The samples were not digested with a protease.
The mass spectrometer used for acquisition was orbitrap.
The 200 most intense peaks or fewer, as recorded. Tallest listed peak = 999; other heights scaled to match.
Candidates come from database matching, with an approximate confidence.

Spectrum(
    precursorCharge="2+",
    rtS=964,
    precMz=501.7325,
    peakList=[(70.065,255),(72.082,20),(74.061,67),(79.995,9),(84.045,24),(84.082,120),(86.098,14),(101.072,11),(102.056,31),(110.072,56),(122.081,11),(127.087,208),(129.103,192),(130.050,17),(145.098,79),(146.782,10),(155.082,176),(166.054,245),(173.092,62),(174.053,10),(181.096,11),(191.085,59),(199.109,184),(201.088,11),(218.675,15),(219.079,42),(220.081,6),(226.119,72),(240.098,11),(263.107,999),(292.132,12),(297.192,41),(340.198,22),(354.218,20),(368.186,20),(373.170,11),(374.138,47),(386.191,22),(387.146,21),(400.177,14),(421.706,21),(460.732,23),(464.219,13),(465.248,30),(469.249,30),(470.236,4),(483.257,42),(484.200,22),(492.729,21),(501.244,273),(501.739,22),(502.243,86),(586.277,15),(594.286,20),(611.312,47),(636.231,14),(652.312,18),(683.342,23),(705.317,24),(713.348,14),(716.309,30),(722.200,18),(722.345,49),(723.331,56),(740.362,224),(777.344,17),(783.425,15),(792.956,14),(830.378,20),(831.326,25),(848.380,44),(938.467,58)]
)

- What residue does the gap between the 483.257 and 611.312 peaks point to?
  The step is 128.055; glutamine (Q) has residue mass 128.059 and matches it.

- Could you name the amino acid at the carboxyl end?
  Methionine, i.e. M.

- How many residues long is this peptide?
  Residue count: 9.

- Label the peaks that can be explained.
  y2 (263.11) | Imm-P (70.07) | y1 (166.05) | b7 (740.36) | a2 (127.09) | y2-CH4SO (199.11) | b2 (155.08) | Imm-K-NH3 (84.08) | b3 (226.12) | b7-NH3 (723.33) | b7-H2O (722.35) | y3-H2O (374.14) | b6 (611.31) | y7 (848.38) | b5 (483.26) | int(PAK) (297.19) | Imm-E (102.06) | b5-H2O (465.25) | Imm-E-H2O (84.05) | prec-H2O++ (492.73) | y7-H2O (830.38) | b4 (354.22) | b6-NH3 (594.29) | y6 (777.34) | y6-CH4SO (713.35) | y8-H2O++ (464.22) | Imm-Q (101.07)

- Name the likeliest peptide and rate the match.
  - GPAKEQEPM(+15.99) | very high

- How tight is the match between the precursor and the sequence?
  Theoretical m/z 501.7317; mass error +1.6 ppm.